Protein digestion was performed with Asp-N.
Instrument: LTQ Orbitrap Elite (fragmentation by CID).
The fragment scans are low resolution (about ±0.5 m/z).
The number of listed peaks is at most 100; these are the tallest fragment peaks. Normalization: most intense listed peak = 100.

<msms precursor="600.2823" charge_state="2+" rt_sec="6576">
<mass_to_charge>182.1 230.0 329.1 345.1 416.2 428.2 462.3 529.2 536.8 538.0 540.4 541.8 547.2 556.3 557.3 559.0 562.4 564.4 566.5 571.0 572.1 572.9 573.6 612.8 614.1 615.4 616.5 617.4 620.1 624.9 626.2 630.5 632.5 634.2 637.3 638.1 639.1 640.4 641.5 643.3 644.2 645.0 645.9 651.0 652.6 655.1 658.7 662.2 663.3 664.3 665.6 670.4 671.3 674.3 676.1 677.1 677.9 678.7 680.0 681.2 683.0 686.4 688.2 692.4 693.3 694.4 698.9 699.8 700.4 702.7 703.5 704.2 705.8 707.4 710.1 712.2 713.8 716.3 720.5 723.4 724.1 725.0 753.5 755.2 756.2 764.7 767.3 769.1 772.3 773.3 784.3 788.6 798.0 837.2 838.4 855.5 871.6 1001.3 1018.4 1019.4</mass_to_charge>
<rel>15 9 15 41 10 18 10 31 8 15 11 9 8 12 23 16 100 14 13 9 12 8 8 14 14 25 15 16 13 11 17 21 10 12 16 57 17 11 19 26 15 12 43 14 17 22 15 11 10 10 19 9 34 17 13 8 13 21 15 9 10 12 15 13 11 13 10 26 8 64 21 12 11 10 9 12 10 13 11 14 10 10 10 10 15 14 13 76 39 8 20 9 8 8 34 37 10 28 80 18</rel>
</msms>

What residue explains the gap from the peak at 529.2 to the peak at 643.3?
Gap 114.1: asparagine (N), residue mass 114.0.

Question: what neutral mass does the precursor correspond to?
Mass (neutral) 1198.550 Da, computed as (m/z − 1.00728) × 2.

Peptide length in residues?
A total of 10 residues.

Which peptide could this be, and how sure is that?
DNVVENLAYY
Probability correct: 0.99

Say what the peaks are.
182.1 [y1] | 230.0 [b2] | 329.1 [b3] | 345.1 [y2] | 416.2 [y3] | 428.2 [b4] | 529.2 [y4] | 557.3 [b5] | 643.3 [y5] | 671.3 [b6] | 772.3 [y6] | 773.3 [y6 13C] | 784.3 [b7] | 838.4 [b8-NH3] | 855.5 [b8] | 1018.4 [b9] | 1019.4 [b9 13C]

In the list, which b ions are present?
b2, b3, b4, b5, b6, b7, b8 and b9.